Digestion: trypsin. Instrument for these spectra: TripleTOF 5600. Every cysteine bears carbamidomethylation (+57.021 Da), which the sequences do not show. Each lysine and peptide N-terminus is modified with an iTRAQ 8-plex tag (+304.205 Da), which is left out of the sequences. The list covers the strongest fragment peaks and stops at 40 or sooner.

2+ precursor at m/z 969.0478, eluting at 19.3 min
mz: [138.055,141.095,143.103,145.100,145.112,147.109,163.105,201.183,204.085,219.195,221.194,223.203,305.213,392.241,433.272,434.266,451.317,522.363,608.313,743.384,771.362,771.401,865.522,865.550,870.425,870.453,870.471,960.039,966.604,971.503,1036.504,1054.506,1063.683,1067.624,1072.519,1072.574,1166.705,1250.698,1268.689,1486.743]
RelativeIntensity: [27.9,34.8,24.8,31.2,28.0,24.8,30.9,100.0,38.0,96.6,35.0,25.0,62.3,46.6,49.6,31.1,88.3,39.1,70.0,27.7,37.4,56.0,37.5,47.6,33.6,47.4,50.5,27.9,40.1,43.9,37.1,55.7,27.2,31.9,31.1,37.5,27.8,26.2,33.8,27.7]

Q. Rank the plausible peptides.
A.
1) SSEYVTTPVFAK - 0.99

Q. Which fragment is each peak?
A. tag ion at 305.213 | b1 at 392.241 | y1 at 451.317 | y2 at 522.363 | b3 at 608.313 | y5 at 865.550 | b5 at 870.453 | precursor-H2O++ at 960.039 | y6 at 966.604 | b6 at 971.503 | y7 at 1067.624 | y8 at 1166.705 | b9 at 1268.689

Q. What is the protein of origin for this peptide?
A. Peptidase A1 domain-containing protein (Ahy_A06g028668, A0A445CRD5), residues 73 to 84.

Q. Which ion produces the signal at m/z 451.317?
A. mz=451.317; ion=y1; description=the last residue (K), charge 1+